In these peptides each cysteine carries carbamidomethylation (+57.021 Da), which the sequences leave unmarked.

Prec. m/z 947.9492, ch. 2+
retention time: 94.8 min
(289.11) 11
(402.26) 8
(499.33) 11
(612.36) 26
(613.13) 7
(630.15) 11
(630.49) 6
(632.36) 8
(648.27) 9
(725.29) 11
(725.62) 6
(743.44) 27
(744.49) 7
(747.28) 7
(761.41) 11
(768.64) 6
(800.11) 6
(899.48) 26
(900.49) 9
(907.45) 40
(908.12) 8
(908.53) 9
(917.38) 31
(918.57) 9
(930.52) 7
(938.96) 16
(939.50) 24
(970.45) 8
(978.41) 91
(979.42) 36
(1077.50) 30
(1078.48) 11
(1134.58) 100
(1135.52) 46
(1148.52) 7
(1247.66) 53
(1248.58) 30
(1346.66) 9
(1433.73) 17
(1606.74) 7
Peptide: TTGAMSVLGVACDETLGGR (99%)
Modifications: only the fixed ones; Elemental formula: C76H131N23O29S2; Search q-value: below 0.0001; Source protein: Uncharacterized protein (AB1Y20_016997, A0AB34I833); Precursor neutral mass: 1893.884 Da; Order taken from the database: T1-M5, E14-T15, G17-R19
Peak labels:
m/z 289.11: y3
m/z 402.26: y4
m/z 632.36: y6
m/z 747.28: y7
m/z 907.45: y8
m/z 978.41: y9
m/z 1077.50: y10
m/z 1134.58: y11
m/z 1247.66: y12
m/z 1346.66: y13
m/z 1433.73: y14
m/z 648.27: b7
m/z 761.41: b8
m/z 917.38: b10
m/z 1148.52: b12
m/z 1606.74: b16
m/z 630.15: b7-H2O
m/z 743.44: b8-H2O
m/z 899.48: b10-H2O
m/z 970.45: b11-H2O
m/z 938.96: prec-H2O 2+
m/z 744.49: b8-H2O iso1
m/z 900.49: b10-H2O iso1
m/z 918.57: b10 iso1
m/z 979.42: y9 iso1
m/z 1078.48: y10 iso1
m/z 1135.52: y11 iso1
m/z 1248.58: y12 iso1

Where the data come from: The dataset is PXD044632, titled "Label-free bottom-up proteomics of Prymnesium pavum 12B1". The biological material was derived from Prymnesium parvum. Sample conditions: strain: 12B1; material: lyophilized cell pellet; extract: tryptic peptides (urea/SDS lysate). The proteins underwent trypsin digestion. How were the spectra acquired? On Orbitrap Fusion, using CID. Fragment m/z values are accurate only to about 0.5.